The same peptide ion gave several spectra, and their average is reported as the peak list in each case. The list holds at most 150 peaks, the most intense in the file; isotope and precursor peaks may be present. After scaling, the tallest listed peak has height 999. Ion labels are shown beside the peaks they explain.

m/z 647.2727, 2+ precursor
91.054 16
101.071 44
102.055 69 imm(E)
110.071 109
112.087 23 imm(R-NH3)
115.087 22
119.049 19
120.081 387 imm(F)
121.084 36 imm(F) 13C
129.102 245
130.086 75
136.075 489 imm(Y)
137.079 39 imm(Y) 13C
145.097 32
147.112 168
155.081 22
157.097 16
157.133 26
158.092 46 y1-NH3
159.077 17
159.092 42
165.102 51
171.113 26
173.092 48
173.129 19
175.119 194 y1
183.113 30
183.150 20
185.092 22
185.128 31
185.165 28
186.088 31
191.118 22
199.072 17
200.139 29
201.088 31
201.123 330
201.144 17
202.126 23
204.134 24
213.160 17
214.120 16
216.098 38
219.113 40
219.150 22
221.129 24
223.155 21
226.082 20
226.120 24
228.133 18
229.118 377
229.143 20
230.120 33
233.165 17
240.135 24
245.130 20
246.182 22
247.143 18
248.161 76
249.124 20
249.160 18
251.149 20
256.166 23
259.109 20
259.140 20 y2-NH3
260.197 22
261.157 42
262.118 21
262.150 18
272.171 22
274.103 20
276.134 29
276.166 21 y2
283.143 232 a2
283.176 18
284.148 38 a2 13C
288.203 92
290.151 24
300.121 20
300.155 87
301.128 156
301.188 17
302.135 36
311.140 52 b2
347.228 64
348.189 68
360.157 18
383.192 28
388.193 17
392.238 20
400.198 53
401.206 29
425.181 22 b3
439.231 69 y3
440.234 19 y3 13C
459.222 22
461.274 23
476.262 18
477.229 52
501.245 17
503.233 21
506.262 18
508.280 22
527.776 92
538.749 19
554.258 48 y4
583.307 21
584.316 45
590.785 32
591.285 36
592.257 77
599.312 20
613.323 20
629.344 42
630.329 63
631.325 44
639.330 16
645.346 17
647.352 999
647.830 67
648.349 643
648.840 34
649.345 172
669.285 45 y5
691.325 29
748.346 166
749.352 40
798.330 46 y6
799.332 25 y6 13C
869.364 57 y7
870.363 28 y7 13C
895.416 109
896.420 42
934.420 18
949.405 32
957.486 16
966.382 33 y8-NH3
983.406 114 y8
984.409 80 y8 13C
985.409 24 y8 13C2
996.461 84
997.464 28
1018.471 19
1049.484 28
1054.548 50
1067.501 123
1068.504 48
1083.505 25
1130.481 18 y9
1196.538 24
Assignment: YFNAEDDYTR
Posterior probability: 99%
Alternative assignments: nothing close
PTMs: none | Theoretical neutral mass: 1292.5309 Da | Share of listed intensity explained: 24% | From protein: DNA recombination protein RmuC (rmuC, P0AG71) | Protein positions: 267-276

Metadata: The biological material was derived from Escherichia coli. Fragmentation was carried out by HCD.